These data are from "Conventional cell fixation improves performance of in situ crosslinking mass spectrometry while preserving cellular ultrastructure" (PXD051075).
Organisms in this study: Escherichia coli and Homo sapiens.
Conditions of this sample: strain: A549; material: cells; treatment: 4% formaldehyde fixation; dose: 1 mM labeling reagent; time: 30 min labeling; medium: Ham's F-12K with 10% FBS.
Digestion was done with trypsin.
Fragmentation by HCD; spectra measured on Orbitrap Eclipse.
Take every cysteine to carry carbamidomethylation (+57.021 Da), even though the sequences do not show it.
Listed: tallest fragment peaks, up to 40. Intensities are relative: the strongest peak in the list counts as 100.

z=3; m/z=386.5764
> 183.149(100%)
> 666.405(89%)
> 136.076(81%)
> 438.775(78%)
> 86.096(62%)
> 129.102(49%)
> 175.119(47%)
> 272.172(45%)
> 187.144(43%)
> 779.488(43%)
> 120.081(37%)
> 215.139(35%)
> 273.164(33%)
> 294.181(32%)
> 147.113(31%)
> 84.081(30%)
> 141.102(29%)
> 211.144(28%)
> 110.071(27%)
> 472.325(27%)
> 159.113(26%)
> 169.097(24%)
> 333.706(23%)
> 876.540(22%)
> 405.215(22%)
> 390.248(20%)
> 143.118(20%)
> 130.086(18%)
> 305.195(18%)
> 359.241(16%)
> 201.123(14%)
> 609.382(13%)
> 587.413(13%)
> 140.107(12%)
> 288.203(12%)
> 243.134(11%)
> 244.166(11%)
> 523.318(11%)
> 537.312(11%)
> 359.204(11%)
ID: APLPLGHIK[Propionyl]R [90%]
Calculated monoisotopic mass: 1156.7081 Da; Mass error: -0.6 ppm; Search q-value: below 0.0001; Source protein: Leukotriene A-4 hydrolase (LTA4H, P09960)
Labelled peaks: {"86.096": "immonium L/I", "110.071": "immonium H", "141.102": "a2", "169.097": "b2", "175.119": "y1", "183.149": "int(PL-CO)", "211.144": "int(PL)", "305.195": "y4 2+", "333.706": "y5 2+", "359.241": "y2", "390.248": "y6 2+", "438.775": "y7 2+", "472.325": "y3", "609.382": "y4", "666.405": "y5", "779.488": "y6", "876.540": "y7"}